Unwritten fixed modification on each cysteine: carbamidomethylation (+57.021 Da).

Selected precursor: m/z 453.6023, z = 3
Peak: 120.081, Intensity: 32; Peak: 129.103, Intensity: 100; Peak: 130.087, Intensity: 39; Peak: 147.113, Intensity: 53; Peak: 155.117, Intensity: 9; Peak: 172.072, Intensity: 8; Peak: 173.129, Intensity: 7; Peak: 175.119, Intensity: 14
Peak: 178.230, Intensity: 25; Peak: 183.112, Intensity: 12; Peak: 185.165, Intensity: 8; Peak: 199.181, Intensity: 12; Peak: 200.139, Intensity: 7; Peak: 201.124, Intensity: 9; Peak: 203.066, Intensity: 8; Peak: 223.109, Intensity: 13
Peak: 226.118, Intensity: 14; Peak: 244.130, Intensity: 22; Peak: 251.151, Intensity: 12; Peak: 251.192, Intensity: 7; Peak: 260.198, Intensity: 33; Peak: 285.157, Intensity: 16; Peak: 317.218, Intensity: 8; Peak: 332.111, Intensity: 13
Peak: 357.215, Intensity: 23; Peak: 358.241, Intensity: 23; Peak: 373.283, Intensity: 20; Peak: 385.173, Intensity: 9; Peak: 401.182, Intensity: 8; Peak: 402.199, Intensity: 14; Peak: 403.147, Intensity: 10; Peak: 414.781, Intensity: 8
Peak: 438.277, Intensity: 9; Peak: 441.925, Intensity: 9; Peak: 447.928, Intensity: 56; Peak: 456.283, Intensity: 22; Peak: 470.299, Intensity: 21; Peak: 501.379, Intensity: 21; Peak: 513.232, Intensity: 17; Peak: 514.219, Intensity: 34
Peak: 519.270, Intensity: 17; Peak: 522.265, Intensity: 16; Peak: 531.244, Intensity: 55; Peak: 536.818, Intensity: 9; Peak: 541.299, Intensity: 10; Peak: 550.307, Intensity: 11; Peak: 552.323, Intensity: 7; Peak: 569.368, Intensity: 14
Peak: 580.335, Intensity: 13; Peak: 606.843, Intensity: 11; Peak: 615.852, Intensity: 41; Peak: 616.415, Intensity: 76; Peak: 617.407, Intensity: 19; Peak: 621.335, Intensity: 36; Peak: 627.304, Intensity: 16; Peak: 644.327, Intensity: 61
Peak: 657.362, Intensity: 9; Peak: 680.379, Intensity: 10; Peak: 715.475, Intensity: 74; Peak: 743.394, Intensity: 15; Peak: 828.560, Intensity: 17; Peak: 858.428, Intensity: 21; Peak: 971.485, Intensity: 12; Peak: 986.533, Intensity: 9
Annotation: 129.103 y1-H2O, 130.087 y1-NH3, 147.113 y1, 183.112 b2-NH3, 200.139 b2, 203.066 internal-SD, 244.130 internal-DK, 251.192 y4++, 260.198 y2, 332.111 internal-SDE, 357.215 internal-DKI, 358.241 y6++, 373.283 y3, 385.173 b4-NH3, 402.199 b4, 403.147 internal-ASDE, 414.781 y7++, 447.928 precursor-NH3+++, 456.283 internal-LVDK, 470.299 y8-H2O++, 501.379 y4, 513.232 b5-H2O, 514.219 b5-NH3, 531.244 b5, 536.818 y9++, 541.299 b10-H2O++, 550.307 b10++, 580.335 y10++, 606.843 b11++, 615.852 y11++, 627.304 b6-NH3, 644.327 b6, 715.475 y6, 743.394 b7, 828.560 y7, 858.428 b8
Match: KASDELVDKIIK [confident, 99%]
Elemental formula: C60H107N15O20
Monoisotopic mass: 1357.7817 Da
Precursor mass error: +2.5 ppm
Bond coverage: 11 of 11
Order taken from the database: none

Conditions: The protein sample was treated with trypsin for digestion. The peptide ions were fragmented by HCD; the mass spectrometer was Orbitrap Fusion Lumos.